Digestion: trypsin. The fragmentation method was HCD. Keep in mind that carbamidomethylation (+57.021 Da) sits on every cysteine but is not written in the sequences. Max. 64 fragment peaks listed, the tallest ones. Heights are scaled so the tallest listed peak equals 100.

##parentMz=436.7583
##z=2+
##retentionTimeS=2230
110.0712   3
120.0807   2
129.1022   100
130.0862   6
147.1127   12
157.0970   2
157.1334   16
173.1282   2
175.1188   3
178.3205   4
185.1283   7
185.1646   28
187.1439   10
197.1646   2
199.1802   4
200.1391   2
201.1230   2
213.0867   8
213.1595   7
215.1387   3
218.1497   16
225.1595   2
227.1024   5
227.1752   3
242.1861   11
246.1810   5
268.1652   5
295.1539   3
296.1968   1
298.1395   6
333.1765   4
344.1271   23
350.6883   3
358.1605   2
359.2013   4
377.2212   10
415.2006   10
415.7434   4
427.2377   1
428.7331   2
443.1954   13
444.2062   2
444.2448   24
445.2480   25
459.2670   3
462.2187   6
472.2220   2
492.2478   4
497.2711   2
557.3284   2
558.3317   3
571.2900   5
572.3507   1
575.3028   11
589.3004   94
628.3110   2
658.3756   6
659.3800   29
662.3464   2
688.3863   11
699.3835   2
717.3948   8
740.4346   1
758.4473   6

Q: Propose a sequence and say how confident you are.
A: ALIIEDAK, probability 0.99

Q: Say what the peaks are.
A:
m/z 129.1022: y1-H2O
m/z 218.1497: y2
m/z 157.1334: a2
m/z 147.1127: y1
m/z 688.3863: y6
m/z 575.3028: y5
m/z 185.1283: b2
m/z 130.0862: y1-NH3
m/z 462.2187: y4
m/z 333.1765: y3
m/z 200.1391: y2-H2O
m/z 201.1230: y2-NH3
m/z 444.2062: y4-H2O